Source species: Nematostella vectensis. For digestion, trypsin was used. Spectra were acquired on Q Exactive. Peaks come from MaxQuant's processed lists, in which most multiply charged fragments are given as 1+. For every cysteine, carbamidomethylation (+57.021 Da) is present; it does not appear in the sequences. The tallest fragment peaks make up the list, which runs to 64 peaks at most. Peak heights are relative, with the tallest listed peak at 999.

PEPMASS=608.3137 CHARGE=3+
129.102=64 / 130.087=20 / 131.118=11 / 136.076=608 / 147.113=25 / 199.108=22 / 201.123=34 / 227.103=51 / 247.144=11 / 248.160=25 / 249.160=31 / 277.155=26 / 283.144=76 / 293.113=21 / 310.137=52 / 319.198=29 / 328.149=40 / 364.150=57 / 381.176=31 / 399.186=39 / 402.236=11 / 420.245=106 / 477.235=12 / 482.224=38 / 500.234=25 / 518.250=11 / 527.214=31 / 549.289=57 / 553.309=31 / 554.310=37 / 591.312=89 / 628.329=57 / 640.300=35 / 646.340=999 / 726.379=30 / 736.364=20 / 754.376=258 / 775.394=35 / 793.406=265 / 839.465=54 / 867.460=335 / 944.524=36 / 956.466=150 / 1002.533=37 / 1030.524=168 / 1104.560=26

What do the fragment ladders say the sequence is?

The precursor sits at m/z 608.3137 with charge 3+, so the neutral mass is 1821.919 Da.

y ions, from the C-terminus, starting at water plus a proton (19.018):
y1 147.113: +128.095 = K
y2 248.160: +101.047 = T
y3 319.198: +71.038 = A
y4 420.245: +101.047 = T
y5 549.289: +129.044 = E
y6 646.340: +97.051 = P
y7 793.406: +147.066 = F
y8 956.466: +163.060 = Y
From the last y ion to the intact peptide (MH+): 866.46 = an unread stretch

b series, reading in from the N-terminus, initial value a proton (1.007):
b 591.312: +590.305 = an unread stretch
b 754.376: +163.064 = Y
b 867.460: +113.084 = L/I
b 1030.524: +163.064 = Y

Result: <590.305>YLYFPETATK, incomplete where a mass is shown. Read L as L or I.

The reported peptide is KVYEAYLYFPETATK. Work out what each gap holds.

KVYEA accounts for the 590.305 gap (calc. 590.306).
Whole peptide: calculated 1821.919 Da, measured 1821.919.

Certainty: 99%
Fragment annotation: 129.102 = y1-18, 130.087 = y1-17, 136.076 = imm Y, 147.113 = y1, 199.108 = internal PE-28, 227.103 = internal PE, 248.160 = y2, 249.160 = internal YL-28, 277.155 = internal YL, 293.113 = internal YE, 310.137 = internal PET-18, 319.198 = y3, 328.149 = internal PET, 364.150 = internal YEA, 399.186 = internal PETA, 402.236 = y4-18, 420.245 = y4, 477.235 = internal EAYL, 500.234 = internal PETAT, 527.214 = internal YEAY, 549.289 = y5, 591.312 = b5, 628.329 = y6-18, 646.340 = y6, 726.379 = a6, 736.364 = b6-18, 754.376 = b6, 775.394 = y7-18, 793.406 = y7, 839.465 = a7, 867.460 = b7, 956.466 = y8, 1002.533 = a8, 1030.524 = b8